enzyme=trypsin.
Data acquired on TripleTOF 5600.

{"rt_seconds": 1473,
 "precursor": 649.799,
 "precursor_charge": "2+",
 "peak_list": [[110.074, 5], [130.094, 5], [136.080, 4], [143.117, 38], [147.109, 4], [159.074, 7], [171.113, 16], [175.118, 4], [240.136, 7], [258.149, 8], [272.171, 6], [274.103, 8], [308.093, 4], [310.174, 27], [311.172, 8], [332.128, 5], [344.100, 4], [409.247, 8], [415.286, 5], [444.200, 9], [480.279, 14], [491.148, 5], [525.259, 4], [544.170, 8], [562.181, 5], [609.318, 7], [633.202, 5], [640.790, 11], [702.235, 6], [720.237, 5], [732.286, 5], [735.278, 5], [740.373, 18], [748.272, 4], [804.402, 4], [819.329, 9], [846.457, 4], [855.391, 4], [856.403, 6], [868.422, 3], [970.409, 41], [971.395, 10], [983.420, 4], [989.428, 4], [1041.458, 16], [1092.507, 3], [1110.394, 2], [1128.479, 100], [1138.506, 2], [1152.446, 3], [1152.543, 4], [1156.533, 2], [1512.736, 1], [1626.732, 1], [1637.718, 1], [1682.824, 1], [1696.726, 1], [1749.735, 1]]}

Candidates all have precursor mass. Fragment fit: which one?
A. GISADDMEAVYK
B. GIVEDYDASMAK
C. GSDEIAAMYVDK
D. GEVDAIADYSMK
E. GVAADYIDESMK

The answer is A, GISADDMEAVYK. b and y ions that find a matching peak: 14 for A, 2 for B, 0 for C, 0 for D and 0 for E.

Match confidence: 99%
Labelled peaks:
1128.479  y10
970.409  y8
143.117  a2
310.174  y2
740.373  y6
1041.458  y9
171.113  b2
480.279  y4
640.790  p-H2O++
971.395  b10-H2O
819.329  b8
444.200  b5
409.247  y3
311.172  b4-H2O
274.103  internal-SAD
258.149  b3
240.136  b3-H2O
609.318  y5
332.128  internal-MEA
855.391  y7
989.428  b10